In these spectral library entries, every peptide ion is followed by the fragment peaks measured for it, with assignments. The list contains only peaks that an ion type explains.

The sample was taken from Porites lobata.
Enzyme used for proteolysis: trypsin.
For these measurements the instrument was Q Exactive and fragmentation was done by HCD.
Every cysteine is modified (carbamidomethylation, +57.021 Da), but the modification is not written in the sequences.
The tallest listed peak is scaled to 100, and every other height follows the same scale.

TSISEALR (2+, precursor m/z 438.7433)
74.061 21 a1
84.045 4 imm(E-H2O)
86.097 100 imm(L/I)
102.055 3 imm(E)
158.092 2 y1-NH3
161.092 29 a2
171.076 5 b2-H2O
173.128 12 internal-SI-CO
175.119 10 y1
189.087 25 b2
201.123 8 internal-SI
217.082 1 internal-SE
271.176 2 y2-NH3
284.160 7 b3-H2O
288.119 2 internal-SEA
288.159 1 y5^2+
288.203 2 y2
359.240 8 y3
488.282 10 y4
557.303 2 y5-H2O
575.314 53 y5
688.399 19 y6
775.430 4 y7
Estimated confidence: almost certain